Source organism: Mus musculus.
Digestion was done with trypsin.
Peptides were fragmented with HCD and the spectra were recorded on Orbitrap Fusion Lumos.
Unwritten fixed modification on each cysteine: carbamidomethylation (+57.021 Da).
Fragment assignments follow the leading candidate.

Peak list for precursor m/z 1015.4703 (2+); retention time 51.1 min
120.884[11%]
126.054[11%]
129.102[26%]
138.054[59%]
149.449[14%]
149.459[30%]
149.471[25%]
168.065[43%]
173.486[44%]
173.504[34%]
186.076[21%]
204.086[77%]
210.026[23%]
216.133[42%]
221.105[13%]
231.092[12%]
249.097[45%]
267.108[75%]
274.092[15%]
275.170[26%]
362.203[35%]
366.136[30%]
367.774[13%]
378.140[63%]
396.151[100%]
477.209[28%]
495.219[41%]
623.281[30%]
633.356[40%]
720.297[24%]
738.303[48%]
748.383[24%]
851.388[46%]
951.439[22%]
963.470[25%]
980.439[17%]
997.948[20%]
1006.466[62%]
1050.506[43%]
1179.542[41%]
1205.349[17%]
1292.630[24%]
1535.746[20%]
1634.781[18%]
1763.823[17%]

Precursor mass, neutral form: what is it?
2028.926 Da = 2 × (m/z − 1.00728).

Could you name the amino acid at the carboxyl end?
Q, glutamine.

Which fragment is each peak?
275.17 [y2 +KQ]; 362.20 [y3 +S]; 633.36 [y6 +TGL]; 748.38 [y7 +D]; 963.47 [y9 +SQ]; 1050.51 [y10 +S]; 1179.54 [y11 +E]; 1292.63 [y12 +I]; 1634.78 [y15 +VQD]; 1763.82 [y16 +E]; 267.11 [b2 +EH]; 396.15 [b3 +E]; 495.22 [b4 +V]; 623.28 [b5 +Q]; 738.30 [b6 +D]; 851.39 [b7 +I]; 980.44 [b8 +E]; 249.10 [b2-H2O]; 378.14 [b3-H2O]; 477.21 [b4-H2O]; 720.30 [b6-H2O]; 1006.47 [parent-H2O^2+]; 216.13 [int. SK]

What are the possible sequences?
1. EHEVQDIESSQDTGLSKQ | very high